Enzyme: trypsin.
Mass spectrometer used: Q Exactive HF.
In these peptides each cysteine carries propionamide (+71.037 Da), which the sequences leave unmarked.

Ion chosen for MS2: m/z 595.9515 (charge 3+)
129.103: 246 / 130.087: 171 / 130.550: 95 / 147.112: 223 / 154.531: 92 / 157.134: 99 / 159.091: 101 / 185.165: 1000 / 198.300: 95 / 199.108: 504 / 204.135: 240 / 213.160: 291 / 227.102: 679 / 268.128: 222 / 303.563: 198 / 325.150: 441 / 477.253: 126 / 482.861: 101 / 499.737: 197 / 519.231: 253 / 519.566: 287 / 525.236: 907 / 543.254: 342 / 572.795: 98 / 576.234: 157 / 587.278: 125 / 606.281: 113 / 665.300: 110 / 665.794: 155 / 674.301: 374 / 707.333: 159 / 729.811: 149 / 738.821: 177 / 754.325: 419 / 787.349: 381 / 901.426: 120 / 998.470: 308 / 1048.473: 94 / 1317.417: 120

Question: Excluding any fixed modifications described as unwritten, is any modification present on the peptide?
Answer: No, nothing to report.

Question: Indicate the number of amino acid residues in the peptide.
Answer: 16 residues in total.

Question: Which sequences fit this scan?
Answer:
- VLPEFDSPGHTESWGK (confidence 99%)

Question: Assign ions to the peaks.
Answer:
| m/z | ion |
|---|---|
| 129.103 | y1-H2O |
| 130.087 | y1-NH3 |
| 147.112 | y1 |
| 159.091 | imm W |
| 185.165 | a2 |
| 199.108 | PE-CO internal |
| 204.135 | y2 |
| 213.160 | b2 |
| 227.102 | PE internal |
| 477.253 | y4 |
| 499.737 | y9^2+ |
| 525.236 | y14^3+ |
| 543.254 | y10^2+ |
| 576.234 | PEFDS internal |
| 606.281 | y5 |
| 665.300 | y12-H2O^2+ |
| 665.794 | y12-NH3^2+ |
| 674.301 | y12^2+ |
| 707.333 | y6 |
| 729.811 | y13-H2O^2+ |
| 738.821 | y13^2+ |
| 787.349 | y14^2+ |
| 901.426 | y8 |
| 998.470 | y9 |